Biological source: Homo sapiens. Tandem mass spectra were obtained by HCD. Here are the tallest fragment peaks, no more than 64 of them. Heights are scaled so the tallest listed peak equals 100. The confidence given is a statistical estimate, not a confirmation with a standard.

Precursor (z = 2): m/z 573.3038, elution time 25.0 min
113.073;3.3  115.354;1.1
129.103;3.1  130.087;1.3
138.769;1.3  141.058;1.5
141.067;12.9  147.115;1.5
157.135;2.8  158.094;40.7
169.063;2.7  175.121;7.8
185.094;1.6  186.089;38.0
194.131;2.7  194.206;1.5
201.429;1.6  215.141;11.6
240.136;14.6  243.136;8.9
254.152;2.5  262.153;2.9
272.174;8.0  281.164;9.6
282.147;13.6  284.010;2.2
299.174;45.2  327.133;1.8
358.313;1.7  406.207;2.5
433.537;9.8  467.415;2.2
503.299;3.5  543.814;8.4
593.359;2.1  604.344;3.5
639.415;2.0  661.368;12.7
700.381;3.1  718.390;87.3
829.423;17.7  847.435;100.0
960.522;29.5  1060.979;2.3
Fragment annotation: y1 at 175.121 | y2 at 262.153 | y4 at 503.299 | y5 at 604.344 | y6 at 661.368 | y7 at 718.390 | y8 at 847.435 | y9 at 960.522 | b2 at 186.089 | b3 at 299.174 | y7-H2O at 700.381 | y8-H2O at 829.423 | b2-NH3 at 169.063 | b3-H2O at 281.164 | b3-NH3 at 282.147 | a2 at 158.094 | internal IE-CO at 215.141 | internal IE at 243.136
Top hit: NAIEGGTQLSR
Confidence in the match: 99%
Monoisotopic mass: 1144.5836 Da; Share of listed intensity explained: 82%; Protein match: H/ACA ribonucleoprotein complex subunit DKC1 (DKC1, O60832); Residues: 161-171; Protein's organism: Homo sapiens; Precursor neutral mass: 1144.593 Da